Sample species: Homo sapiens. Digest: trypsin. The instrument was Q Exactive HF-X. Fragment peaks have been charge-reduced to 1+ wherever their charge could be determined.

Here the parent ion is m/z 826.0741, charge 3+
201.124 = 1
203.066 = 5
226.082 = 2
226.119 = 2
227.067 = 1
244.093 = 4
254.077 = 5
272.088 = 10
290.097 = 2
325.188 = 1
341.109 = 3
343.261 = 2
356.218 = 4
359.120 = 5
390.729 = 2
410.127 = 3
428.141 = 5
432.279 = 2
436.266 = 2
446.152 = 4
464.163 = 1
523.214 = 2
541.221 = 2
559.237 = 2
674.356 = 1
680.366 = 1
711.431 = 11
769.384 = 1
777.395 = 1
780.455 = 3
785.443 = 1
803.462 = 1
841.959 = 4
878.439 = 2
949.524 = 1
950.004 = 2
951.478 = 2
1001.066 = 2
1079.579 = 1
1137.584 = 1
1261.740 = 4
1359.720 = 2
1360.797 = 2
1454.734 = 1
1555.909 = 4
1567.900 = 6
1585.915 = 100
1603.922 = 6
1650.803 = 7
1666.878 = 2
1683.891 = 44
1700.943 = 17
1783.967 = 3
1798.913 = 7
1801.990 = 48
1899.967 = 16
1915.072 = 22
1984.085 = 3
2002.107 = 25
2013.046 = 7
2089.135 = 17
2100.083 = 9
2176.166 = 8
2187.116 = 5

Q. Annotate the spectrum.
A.
m/z 201.12: int. SL
m/z 203.07: b2
m/z 226.12: int. PQ
m/z 272.09: b3-H2O
m/z 290.10: b3
m/z 325.19: int. PQV
m/z 343.26: y2
m/z 356.22: y6 2+
m/z 359.12: b4-H2O
m/z 390.73: y7-H3PO4 2+
m/z 446.15: b5-H2O
m/z 464.16: b5
m/z 559.24: b6-H2O
m/z 674.36: int. PQVSYV
m/z 680.37: y11 2+
m/z 711.43: y6
m/z 780.46: y7-H3PO4
m/z 878.44: y7
m/z 1137.58: y20 2+
m/z 1261.74: y11-H3PO4
m/z 1359.72: y11
m/z 1360.80: y12-H3PO4
m/z 1585.92: y14-H3PO4
m/z 1666.88: y14-NH3
m/z 1683.89: y14
m/z 1700.94: y15-H3PO4
m/z 1798.91: y15
m/z 1801.99: y16-H3PO4
m/z 1899.97: y16
m/z 1915.07: y17-H3PO4
m/z 2002.11: y18-H3PO4
m/z 2013.05: y17
m/z 2089.14: y19-H3PO4
m/z 2100.08: y18
m/z 2176.17: y20-H3PO4
m/z 2187.12: y19

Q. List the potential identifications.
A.
1) DSSSSLTDPQVSYVK(+4)S(ph)PAAER(+6)R(+6) [99%]

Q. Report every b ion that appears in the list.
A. b2, b3 and b5.

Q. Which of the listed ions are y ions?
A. y2, y6, y7, y11, y14, y15, y16, y17, y18, y19 and y20.

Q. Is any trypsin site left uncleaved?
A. None present.